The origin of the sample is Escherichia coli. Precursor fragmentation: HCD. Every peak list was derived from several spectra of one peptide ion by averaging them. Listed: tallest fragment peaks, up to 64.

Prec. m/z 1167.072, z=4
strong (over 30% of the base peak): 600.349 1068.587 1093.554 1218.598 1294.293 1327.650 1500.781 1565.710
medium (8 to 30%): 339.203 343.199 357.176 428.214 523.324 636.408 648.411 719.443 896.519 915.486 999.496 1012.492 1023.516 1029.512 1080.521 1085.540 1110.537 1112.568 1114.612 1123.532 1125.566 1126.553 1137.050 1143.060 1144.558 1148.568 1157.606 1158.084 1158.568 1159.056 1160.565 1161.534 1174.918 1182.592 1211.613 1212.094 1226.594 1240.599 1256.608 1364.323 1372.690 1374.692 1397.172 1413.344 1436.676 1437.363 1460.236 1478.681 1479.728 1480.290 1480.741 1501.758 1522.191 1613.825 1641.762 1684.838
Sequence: LNEAEQVLDMFGDHFGLN[Deamidated]IVHVPAEDRFLSALAGENDPEAKR
Assignment confidence: probable, 85%
Could also be: -
Modified residues: deamidation on N18
Calculated mass: 4664.2606 Da
Matched intensity: 28%
Fragment annotation: {"343.199": "internal SALA", "357.176": "b3", "428.214": "b4", "600.349": "y5", "1012.492": "b9", "1093.554": "y20++", "1143.060": "y21++", "1174.918": "y32+++", "1182.592": "y11-NH3", "1211.613": "y22++", "1212.094": "y22++ iso1", "1218.598": "y33+++", "1240.599": "b22++", "1327.650": "y36+++", "1413.344": "y38+++", "1460.236": "y27++"}